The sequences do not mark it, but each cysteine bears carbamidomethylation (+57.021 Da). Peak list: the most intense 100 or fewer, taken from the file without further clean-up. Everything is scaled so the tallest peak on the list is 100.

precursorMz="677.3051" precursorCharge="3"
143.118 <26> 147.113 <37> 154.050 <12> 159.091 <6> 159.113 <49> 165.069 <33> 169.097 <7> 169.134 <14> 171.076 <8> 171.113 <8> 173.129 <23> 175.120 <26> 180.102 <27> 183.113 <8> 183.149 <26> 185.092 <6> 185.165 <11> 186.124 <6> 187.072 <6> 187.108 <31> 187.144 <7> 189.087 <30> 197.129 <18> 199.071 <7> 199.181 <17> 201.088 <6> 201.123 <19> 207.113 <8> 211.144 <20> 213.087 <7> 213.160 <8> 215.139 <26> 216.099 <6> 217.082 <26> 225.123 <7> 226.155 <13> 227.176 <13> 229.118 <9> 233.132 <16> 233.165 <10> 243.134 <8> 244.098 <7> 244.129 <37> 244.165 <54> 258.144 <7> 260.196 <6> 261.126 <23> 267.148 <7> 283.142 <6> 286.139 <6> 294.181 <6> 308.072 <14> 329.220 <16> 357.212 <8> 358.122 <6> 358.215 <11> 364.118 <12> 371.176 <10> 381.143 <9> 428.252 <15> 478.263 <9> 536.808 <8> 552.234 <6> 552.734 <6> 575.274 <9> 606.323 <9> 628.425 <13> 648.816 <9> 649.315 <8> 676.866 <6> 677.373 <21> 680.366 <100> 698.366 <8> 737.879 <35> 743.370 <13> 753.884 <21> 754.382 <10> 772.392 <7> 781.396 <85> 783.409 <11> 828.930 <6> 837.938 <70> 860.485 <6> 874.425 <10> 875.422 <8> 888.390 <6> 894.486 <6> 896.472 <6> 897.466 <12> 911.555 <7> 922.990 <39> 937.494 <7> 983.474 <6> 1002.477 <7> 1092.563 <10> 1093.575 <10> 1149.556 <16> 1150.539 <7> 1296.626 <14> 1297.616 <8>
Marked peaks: y1 = 147.113 | y2 = 244.165 | y4 = 478.263 | y5 = 606.323 | y6 = 743.370 | y7 = 874.425 | y8 = 1002.477 | y9 = 1149.556 | y9 2+ = 575.274 | y10 = 1296.626 | y10 2+ = 648.816 | y12 2+ = 753.884 | b2 = 217.082 | b3 = 364.118 | y2-H2O = 226.155 | b2-H2O = 199.071 | a2 = 189.087 | y10 2+ isotope = 649.315 | y12 2+ isotope = 754.382 | y7 isotope = 875.422
Shortlist: {"SEM(+15.99)CPLFFQMHQSFPK": "99%"}
Chemical formula: C91H132N22O25S3
Theoretical neutral mass: 2028.8896 Da
Precursor mass error: +1.9 ppm
Cleavages seen: 12 of 15
Source protein: UBX domain-containing protein (CELE_H40L08.1, O45628)
Protein's organism: Caenorhabditis elegans
Measured neutral mass: 2028.893 Da

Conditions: Species in the dataset: Caenorhabditis elegans and Homo sapiens. The peptides come from proteins digested with trypsin. Spectra were recorded on Q Exactive HF using HCD fragmentation.